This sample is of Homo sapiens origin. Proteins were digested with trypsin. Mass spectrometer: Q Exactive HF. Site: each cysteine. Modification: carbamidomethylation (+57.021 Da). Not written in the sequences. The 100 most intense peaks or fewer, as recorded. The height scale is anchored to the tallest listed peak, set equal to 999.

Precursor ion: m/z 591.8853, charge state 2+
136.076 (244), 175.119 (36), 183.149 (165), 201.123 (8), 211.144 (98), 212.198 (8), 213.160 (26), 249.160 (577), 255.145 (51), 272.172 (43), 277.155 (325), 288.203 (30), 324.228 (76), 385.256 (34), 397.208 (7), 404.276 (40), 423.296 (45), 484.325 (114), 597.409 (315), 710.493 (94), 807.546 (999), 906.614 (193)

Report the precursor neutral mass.
1181.756 Da, obtained as 2 × (m/z − 1.00728).

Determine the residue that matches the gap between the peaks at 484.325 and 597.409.
Spacing 113.084 -> leucine or isoleucine (L/I), residue mass 113.084.

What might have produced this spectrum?
YIVPILVLPR 0.99

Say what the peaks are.
175.119 (y_1) | 272.172 (y_2) | 385.256 (y_3) | 484.325 (y_4) | 597.409 (y_5) | 710.493 (y_6) | 807.546 (y_7) | 404.276 (y_7++) | 906.614 (y_8) | 277.155 (b_2) | 255.145 (y_2-NH3) | 249.160 (a_2) | 183.149 (PI-CO internal) | 211.144 (PI internal) | 213.160 (IV internal) | 324.228 (PIL internal) | 423.296 (IVPI internal) | 136.076 (Imm-Y)

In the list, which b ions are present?
b2.

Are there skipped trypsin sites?
The peptide contains none.

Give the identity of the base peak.
That peak, m/z 807.546, is y_7: the last 7 residues (PILVLPR), charge 1+.